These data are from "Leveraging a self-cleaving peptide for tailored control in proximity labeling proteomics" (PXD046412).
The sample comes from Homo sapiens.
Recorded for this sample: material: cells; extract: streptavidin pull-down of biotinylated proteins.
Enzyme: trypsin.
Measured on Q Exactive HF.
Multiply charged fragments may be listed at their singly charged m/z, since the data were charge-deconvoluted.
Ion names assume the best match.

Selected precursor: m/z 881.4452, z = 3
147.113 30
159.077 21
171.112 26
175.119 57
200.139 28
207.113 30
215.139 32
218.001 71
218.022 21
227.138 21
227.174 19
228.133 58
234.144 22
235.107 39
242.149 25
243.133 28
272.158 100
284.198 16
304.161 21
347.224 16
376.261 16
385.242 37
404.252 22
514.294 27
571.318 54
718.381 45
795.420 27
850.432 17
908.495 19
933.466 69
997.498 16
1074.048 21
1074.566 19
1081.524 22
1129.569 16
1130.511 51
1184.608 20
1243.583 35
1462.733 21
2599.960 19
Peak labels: y1 at 147.113; b2 at 159.077; y2 at 234.144; b3 at 272.158; y3 at 347.224; b4 at 385.242; y4 at 404.252; y7 at 795.420; y8 at 908.495; y20++ at 1129.569; y9 at 1130.511; y10 at 1243.583
Ranked matches:
1. TGLLIGLEETEGSVLC(+119.00)LYDLGISK: low, 40%
2. something unlisted: low, 60%